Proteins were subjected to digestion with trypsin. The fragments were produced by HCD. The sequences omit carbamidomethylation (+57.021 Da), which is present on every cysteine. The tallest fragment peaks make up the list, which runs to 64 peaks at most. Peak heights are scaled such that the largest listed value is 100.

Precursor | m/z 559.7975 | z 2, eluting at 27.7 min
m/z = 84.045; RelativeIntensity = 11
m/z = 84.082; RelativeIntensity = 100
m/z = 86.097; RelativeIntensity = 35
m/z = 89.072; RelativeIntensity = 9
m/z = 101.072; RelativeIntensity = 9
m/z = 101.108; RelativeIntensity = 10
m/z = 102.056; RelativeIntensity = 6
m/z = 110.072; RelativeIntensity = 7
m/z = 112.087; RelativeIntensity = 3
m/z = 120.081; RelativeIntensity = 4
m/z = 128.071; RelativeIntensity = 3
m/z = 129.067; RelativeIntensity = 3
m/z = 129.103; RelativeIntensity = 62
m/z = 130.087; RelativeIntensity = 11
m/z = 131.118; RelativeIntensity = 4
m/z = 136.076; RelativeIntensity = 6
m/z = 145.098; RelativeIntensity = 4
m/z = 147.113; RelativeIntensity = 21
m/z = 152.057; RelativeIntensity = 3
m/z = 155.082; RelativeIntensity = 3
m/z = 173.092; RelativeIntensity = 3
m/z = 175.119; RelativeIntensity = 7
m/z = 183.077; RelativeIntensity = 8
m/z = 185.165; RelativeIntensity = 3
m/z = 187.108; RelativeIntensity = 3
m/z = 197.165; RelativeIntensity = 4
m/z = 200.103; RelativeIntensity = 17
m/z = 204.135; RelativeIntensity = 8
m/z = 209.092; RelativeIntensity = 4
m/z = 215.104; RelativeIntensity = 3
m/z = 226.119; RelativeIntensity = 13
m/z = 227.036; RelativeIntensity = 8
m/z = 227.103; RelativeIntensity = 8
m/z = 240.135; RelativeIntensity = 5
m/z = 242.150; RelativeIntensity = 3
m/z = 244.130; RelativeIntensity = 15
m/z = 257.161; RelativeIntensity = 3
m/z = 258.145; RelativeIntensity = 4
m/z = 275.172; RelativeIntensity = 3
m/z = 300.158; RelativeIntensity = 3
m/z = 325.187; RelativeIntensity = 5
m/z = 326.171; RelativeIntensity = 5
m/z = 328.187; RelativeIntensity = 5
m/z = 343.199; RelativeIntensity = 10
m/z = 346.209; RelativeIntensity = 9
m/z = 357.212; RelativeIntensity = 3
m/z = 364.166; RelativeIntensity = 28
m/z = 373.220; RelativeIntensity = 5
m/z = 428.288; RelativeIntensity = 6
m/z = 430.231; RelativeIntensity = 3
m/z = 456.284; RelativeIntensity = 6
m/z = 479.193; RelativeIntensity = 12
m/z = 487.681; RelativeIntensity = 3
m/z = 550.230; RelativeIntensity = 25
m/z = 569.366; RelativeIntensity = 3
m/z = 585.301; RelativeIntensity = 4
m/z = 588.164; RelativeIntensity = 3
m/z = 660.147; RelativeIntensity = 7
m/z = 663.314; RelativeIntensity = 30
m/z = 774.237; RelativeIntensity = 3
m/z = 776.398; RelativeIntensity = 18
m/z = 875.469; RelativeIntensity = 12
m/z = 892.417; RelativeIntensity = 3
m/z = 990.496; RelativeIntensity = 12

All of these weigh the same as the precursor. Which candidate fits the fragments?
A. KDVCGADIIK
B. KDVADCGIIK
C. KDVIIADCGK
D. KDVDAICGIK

Answer: C
Totals of matched b and y ions: 6 for A, 6 for B, 13 for C and 6 for D.

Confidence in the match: near certain, 99%
Annotation:
y1: 147.113
y2: 204.135
y3: 364.166
y4: 479.193
y5: 550.230
y6: 663.314
y7: 776.398
y8: 875.469
y9: 990.496
b2: 244.130
b3: 343.199
b4: 456.284
b5: 569.366
y1-H2O: 129.103
y1-NH3: 130.087
y2-NH3: 187.108
b2-H2O: 226.119
b2-NH3: 227.103
b3-H2O: 325.187
b3-NH3: 326.171
a1: 101.108
a4: 428.288
int. DV: 215.104
int. IAD: 300.158
int. DVI: 328.187
imm(K-NH3): 84.082
imm(L/I): 86.097